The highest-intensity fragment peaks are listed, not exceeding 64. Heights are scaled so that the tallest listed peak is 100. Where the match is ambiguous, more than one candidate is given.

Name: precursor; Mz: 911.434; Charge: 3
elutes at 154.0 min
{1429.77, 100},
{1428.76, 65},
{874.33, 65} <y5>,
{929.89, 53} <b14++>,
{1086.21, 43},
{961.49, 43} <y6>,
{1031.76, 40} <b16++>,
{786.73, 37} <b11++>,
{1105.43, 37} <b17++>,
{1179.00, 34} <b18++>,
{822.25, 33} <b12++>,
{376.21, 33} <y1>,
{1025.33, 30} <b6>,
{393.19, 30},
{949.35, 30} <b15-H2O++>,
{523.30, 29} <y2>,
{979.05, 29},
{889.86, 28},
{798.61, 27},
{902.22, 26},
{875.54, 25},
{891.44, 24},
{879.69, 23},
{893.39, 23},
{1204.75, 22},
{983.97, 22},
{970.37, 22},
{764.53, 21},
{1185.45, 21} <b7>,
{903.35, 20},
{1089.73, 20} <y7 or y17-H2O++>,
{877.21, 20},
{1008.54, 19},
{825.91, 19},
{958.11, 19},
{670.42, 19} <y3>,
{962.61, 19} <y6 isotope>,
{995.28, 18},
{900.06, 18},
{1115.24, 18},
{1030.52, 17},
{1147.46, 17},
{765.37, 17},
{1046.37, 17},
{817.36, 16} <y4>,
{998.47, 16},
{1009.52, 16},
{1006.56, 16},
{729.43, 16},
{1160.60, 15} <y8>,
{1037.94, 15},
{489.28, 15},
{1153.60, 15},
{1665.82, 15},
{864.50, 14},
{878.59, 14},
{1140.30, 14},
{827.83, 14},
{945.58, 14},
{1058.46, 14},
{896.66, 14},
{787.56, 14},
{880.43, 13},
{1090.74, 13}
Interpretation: (tmt)-C(cam)FTC(cam)QVC(cam)GC(cam)GLAQSGFFFK(tmt) - confident
Cleavages seen: 10 of 18
From protein: Actin-binding LIM protein 3 (ABLIM3, O94929)
Location: 46-64
Species: Homo sapiens
Precursor neutral mass: 2731.280 Da
Stretches of unproven order: C1-V6, G8-L11

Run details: The material is from Homo sapiens. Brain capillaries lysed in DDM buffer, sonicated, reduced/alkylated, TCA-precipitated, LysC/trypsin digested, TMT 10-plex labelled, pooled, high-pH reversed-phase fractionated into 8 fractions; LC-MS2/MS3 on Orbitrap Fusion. The proteins underwent trypsin digestion. Instrument used: Orbitrap Fusion. Fragmentation used: CID. Fragment m/z values are accurate only to about 0.5.